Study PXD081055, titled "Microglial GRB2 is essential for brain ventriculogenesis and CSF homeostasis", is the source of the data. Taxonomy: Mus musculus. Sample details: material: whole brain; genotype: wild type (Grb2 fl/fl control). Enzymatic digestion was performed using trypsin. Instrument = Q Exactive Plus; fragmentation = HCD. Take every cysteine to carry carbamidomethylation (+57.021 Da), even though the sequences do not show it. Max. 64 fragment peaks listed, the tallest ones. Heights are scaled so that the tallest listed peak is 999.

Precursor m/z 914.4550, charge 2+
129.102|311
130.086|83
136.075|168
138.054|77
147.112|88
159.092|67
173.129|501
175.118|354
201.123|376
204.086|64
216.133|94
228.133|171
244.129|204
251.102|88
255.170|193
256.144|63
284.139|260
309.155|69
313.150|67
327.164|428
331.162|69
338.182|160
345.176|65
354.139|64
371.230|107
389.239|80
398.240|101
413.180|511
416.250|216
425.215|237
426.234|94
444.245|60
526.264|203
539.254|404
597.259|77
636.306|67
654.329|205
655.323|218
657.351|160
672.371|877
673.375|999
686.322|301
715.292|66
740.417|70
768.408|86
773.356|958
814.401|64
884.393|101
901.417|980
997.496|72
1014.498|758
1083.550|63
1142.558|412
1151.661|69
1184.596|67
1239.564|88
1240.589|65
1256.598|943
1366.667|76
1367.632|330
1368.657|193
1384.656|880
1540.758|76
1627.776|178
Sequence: SLSGVQNQLQSFNSYR
Conf.: very high, 99%
Next best: nothing close
Mods: none; Molecular formula: C78H122N24O27; Bonds covered: 13 of 15; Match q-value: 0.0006; Protein: Spectrin beta chain (Sptbn2, Q68FG2); Protein positions: 336-351; Taxon: Mus musculus; Stretches of unproven order: S1-L2, N7-Q8
Peak identities: 136.08 -> imm Y, 173.13 -> a2+, 175.12 -> y1+, 201.12 -> b2+, 228.13 -> int(VQ), 244.13 -> int(SGV), 251.10 -> int(SY), 327.16 -> b4-H2O+, 338.18 -> y2+, 345.18 -> b4+, 416.25 -> a5+, 425.22 -> y3+, 426.23 -> b5-H2O+, 444.25 -> b5+, 539.25 -> y4+, 686.32 -> y5+, 773.36 -> y6+, 814.40 -> b8+, 884.39 -> y7-NH3+, 901.42 -> y7+, 1014.50 -> y8+, 1239.56 -> y10-NH3+, 1256.60 -> y10+, 1367.63 -> y11-NH3+, 1384.66 -> y11+, 1540.76 -> y13+, 1627.78 -> y14+